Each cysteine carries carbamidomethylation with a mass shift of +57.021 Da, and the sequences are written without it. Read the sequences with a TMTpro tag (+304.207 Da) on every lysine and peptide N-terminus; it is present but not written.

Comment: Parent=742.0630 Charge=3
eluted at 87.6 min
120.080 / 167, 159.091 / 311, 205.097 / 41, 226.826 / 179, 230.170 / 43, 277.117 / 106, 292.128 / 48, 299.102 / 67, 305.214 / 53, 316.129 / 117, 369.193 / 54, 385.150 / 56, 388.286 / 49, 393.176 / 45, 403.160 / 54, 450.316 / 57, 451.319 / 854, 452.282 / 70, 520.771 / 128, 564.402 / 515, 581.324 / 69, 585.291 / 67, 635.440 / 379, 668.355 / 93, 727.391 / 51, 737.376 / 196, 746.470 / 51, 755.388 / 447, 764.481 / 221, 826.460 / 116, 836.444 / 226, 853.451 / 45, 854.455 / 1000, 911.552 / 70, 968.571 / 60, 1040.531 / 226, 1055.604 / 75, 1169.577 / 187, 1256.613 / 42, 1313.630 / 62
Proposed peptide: FESSVWESGFEALK [0.99]
Modifications: only the fixed ones | Precursor mass error: -1.7 ppm | Share of listed intensity explained: 89% | Bonds covered: 13 of 13 | Taxon: Bdellovibrio bacteriovorus | Observed mass: 2223.167 Da
Identified fragments: b5 at 854.455, y1 at 451.319, y2 at 564.402, b4 at 755.388, y3 at 635.440, imm W at 159.091, b5-H2O at 836.444, b6 at 1040.531, y4 at 764.481, b4-H2O at 737.376, b7 at 1169.577, imm F at 120.080, internal-WE at 316.129, a5 at 826.460, internal-FE at 277.117, b3 at 668.355, y7 at 1055.604, y5 at 911.552, b1 at 452.282, b2 at 581.324, b9 at 1313.630, y6 at 968.571, internal-WES-H2O at 385.150, internal-WES at 403.160, whole tag at 305.214, a4 at 727.391, y4-H2O at 746.470, internal-SGF at 292.128, b8 at 1256.613, internal-GF at 205.097

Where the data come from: The biological source of the sample is Bdellovibrio bacteriovorus HD100. Experimental condition: strain: HD100 and K-12 MG1655; material: cell pellet; genotype: wild type; medium: Ca/HEPES buffer. The protease here was trypsin. Acquisition was done on Orbitrap Fusion Lumos.